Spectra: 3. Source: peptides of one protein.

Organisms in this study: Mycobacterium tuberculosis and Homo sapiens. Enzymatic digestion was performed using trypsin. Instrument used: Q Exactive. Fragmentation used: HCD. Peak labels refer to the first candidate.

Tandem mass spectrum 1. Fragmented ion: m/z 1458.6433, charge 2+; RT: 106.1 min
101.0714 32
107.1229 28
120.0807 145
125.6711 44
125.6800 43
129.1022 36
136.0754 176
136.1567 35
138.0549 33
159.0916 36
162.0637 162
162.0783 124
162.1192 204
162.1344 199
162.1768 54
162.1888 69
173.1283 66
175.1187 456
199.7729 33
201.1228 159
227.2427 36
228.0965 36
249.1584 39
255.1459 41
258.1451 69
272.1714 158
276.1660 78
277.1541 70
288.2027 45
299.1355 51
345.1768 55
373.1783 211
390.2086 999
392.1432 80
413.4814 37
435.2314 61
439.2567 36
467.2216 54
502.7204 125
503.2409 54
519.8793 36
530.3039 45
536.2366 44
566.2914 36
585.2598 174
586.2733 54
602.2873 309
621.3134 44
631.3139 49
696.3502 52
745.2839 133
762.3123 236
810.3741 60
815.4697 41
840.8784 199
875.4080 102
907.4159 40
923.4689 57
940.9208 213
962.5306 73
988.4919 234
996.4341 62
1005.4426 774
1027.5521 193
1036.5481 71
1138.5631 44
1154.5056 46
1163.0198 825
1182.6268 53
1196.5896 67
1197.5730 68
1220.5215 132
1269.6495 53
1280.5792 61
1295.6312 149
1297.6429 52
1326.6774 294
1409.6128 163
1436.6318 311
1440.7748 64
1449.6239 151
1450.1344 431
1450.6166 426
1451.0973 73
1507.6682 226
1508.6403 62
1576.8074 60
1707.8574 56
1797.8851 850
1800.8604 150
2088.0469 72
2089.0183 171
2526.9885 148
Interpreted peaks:
120.0807 → imm. F
136.0754 → imm. Y
173.1283 → a2
175.1187 → y1
201.1228 → b2
276.1660 → y2
373.1783 → y3-NH3
390.2086 → y3
392.1432 → FED internal
585.2598 → y5-NH3
602.2873 → y5
745.2839 → y6-NH3
762.3123 → y6
840.8784 → y13++
875.4080 → y7
907.4159 → b8
940.9208 → y15++
988.4919 → y8
996.4341 → y16-H2O++
1005.4426 → y16++
1154.5056 → y19-NH3++
1163.0198 → y19++
1220.5215 → y20++
1280.5792 → y10
1409.6128 → y11
1449.6239 → parent-H2O++
1450.1344 → parent-NH3++
1507.6682 → b13
Potential peptides:
1. TVFEDLSDEAERDEYELLC(cam)PDNTR, probability 99%

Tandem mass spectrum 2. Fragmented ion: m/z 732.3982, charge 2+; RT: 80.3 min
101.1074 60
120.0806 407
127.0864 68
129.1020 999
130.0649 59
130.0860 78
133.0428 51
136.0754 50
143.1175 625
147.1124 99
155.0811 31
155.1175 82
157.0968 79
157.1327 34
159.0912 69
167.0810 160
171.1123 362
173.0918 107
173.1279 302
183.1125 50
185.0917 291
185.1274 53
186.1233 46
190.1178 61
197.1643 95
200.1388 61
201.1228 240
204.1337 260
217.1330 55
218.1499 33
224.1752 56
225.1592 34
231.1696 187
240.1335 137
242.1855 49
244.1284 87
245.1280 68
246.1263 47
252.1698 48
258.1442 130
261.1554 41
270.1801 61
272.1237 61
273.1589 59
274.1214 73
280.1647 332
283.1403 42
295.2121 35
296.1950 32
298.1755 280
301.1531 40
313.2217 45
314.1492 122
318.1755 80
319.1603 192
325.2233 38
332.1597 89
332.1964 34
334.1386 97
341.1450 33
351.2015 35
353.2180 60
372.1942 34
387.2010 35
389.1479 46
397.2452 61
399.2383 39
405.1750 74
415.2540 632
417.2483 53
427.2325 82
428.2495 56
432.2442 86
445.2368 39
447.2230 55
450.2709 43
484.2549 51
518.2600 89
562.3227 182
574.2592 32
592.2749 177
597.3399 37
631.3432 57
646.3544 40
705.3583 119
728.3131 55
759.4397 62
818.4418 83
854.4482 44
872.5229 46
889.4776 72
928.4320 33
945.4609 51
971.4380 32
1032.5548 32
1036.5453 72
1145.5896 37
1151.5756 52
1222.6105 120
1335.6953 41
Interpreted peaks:
101.1074 → a1
120.0806 → imm. F
129.1020 → y1-H2O
130.0860 → y1-NH3
133.0428 → imm. C(cam)
147.1124 → y1
186.1233 → y2-H2O
204.1337 → y2
224.1752 → b2-H2O
225.1592 → b2-NH3
242.1855 → b2
295.2121 → b3-H2O
296.1950 → b3-NH3
301.1531 → y3-H2O
313.2217 → b3
319.1603 → y3
332.1964 → FAL internal
334.1386 → ADF internal
389.1479 → C(cam)LD internal
405.1750 → ADFA internal
428.2495 → b4
432.2442 → y4
447.2230 → LADF internal
574.2592 → y5-H2O
592.2749 → y5
646.3544 → b6
705.3583 → y6
759.4397 → b7
818.4418 → y7
872.5229 → b8
889.4776 → y8
1032.5548 → b9
1036.5453 → y9
1151.5756 → y10
1222.6105 → y11
1335.6953 → y12
Potential peptides:
1. KLADFALLC(cam)LDGK, probability 99%

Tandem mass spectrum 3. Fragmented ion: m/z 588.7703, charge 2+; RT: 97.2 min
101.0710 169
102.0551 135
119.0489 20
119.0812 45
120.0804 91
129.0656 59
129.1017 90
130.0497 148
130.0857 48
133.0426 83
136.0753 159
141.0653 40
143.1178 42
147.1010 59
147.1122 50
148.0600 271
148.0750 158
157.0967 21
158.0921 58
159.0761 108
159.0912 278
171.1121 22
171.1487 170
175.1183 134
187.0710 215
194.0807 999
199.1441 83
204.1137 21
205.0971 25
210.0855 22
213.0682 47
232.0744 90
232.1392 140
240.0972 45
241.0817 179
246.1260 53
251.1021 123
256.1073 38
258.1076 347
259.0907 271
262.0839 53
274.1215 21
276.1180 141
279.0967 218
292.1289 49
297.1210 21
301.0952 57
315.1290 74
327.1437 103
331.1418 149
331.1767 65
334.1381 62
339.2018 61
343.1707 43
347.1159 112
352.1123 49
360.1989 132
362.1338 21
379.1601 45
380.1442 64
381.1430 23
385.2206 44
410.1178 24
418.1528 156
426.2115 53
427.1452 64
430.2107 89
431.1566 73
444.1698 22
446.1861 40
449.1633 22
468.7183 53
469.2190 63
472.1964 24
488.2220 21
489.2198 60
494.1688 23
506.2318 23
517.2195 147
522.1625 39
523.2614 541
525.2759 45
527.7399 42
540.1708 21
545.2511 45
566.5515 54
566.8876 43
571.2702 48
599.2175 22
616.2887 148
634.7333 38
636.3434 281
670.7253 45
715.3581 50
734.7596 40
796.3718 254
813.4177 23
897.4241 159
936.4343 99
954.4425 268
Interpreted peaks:
101.0710 → imm. Q
102.0551 → imm. E
130.0497 → y1-H2O
133.0426 → imm. C(cam)
148.0600 → y1
159.0912 → imm. W
171.1487 → a2
199.1441 → b2
258.1076 → y2-H2O
259.0907 → y2-NH3
276.1180 → y2
315.1290 → GEQ internal
331.1418 → C(cam)AV internal
385.2206 → b3
418.1528 → WC(cam)A internal
444.1698 → y4-H2O
446.1861 → VWC(cam) internal
517.2195 → VWC(cam)A internal
545.2511 → b4
616.2887 → b5
715.3581 → b6
Potential peptides:
1. VVWC(cam)AVGEQE, probability 99%

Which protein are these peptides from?
Lactotransferrin (LTF, P02788, Homo sapiens).

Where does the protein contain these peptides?
TVFEDLSDEAERDEYELLCPDNTR (232-255), VVWCAVGEQE (364-373), KLADFALLCLDGK (586-598).

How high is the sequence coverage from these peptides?
47 of 710 amino acid residues (7%).